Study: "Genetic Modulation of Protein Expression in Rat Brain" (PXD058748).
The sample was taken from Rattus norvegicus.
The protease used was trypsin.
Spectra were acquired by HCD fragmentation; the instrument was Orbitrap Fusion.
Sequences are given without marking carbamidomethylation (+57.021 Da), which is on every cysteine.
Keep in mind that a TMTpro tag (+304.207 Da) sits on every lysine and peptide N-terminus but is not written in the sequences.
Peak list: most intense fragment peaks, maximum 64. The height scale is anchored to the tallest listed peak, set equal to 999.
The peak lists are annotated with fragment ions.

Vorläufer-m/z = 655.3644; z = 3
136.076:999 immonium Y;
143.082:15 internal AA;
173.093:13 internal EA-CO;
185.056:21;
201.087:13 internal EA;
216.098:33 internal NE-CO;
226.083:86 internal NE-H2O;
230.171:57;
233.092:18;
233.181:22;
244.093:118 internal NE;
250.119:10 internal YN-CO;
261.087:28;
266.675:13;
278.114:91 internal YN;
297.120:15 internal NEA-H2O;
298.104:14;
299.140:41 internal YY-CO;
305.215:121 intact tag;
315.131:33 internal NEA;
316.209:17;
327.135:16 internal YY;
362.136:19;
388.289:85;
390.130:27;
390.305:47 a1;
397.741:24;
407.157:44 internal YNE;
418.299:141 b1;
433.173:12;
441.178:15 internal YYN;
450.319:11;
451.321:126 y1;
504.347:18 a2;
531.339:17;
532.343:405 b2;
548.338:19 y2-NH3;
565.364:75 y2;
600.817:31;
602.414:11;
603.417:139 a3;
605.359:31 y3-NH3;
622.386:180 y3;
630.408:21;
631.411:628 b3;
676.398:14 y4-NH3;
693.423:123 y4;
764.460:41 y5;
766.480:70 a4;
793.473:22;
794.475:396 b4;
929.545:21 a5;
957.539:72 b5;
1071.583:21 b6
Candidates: {"INVYYNEAAGNK": "very high"}
PTMs: only the fixed ones | Formula: C76[13C]14H140N18[15N]4O26 | Bonds covered: 11 of 11 | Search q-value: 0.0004 | Precursor neutral mass: 1963.071 Da